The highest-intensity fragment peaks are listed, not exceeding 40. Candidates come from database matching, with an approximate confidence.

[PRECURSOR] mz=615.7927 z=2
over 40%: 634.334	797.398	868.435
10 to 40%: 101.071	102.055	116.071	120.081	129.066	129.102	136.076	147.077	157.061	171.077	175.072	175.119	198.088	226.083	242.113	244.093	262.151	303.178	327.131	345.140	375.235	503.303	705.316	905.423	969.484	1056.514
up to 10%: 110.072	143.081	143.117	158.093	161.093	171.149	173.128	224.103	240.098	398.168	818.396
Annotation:
101.071,immonium Q
136.076,immonium Y
147.077,a2
157.061,b2-H2O
158.093,y1-NH3
175.072,b2
175.119,y1
244.093,b3-H2O
262.151,y2
345.140,b4-H2O
375.235,y3
634.334,y5
797.398,y6
868.435,y7
969.484,y8
1056.514,y9
First choice: SSSTAYMQLSR (confidence 99%)
PTMs: none | Chemical formula: C50H83N15O19S | Monoisotopic mass: 1229.5710 Da | Order not shown by the fragments: M7-Q8

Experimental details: The digest was prepared with trypsin. Acquisition details: instrument Q Exactive HF, fragmentation HCD.